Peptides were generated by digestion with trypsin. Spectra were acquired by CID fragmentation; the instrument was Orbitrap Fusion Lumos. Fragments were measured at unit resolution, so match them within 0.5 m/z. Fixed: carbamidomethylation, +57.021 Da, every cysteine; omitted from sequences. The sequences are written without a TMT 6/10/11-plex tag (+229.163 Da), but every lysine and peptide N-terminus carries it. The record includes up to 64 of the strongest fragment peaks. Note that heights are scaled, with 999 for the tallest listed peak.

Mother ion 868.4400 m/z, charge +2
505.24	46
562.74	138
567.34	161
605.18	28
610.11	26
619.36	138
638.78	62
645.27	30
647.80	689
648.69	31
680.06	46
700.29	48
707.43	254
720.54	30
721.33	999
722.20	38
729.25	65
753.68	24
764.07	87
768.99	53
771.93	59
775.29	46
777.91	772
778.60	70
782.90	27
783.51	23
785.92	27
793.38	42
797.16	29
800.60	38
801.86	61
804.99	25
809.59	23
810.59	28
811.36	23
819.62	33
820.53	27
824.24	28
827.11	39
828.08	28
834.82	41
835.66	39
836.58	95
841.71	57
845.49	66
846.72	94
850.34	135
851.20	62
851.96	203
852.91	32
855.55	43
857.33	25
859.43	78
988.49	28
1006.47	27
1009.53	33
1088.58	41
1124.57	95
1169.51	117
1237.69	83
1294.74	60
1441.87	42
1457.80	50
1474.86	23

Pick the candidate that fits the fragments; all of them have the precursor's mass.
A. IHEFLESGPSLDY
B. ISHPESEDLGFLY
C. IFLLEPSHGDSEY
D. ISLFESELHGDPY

Choice B (ISHPESEDLGFLY). Matches (b and y ions) = 2 for A, 14 for B, 4 for C and 4 for D.

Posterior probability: 99%
Peak annotations:
562.74: b8++
567.34: b3
619.36: b9++
647.80: b10++
721.33: b11++
777.91: b12++
793.38: b5
859.43: p-H2O++
1009.53: b7
1124.57: b8
1169.51: y10
1237.69: b9
1294.74: b10
1441.87: b11